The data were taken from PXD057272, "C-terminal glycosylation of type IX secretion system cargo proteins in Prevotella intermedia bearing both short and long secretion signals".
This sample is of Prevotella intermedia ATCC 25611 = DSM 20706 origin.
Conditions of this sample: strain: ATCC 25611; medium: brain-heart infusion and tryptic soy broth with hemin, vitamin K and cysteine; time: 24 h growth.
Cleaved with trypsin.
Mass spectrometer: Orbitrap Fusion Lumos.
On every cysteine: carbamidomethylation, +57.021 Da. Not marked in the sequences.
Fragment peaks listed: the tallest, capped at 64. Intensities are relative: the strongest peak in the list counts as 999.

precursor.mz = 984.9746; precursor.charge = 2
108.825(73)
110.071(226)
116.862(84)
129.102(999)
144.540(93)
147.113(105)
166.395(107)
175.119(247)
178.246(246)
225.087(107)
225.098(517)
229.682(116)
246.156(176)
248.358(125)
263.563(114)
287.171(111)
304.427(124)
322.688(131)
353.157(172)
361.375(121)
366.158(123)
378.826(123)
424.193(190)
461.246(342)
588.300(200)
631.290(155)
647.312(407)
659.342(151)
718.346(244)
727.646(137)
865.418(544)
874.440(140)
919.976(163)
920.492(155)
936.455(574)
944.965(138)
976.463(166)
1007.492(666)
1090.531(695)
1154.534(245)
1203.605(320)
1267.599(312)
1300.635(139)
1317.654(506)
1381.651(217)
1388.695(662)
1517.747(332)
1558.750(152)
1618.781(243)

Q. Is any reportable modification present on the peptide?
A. Yes, it bears oxidation on M9.

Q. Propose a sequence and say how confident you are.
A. GTKTEANLM[+15.9949]AAFAGESQAR - confident, 99%

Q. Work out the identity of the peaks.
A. 175.119 [y1], 246.156 [y2], 287.171 [b3], 461.246 [y4], 588.300 [b6], 647.312 [y6], 718.346 [y7], 865.418 [y8], 936.455 [y9], 976.463 [precursor-NH3++], 1007.492 [y10], 1090.531 [y11-CH4SO], 1154.534 [y11], 1203.605 [y12-CH4SO], 1267.599 [y12], 1317.654 [y13-CH4SO], 1381.651 [y13], 1388.695 [y14-CH4SO], 1618.781 [y16-CH4SO]

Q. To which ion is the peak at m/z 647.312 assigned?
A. m/z 647.312 is y6: the last 6 residues (GESQAR), charge 1+.

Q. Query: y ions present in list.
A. y1, y2, y4, y6, y7, y8, y9, y10, y11, y12 and y13.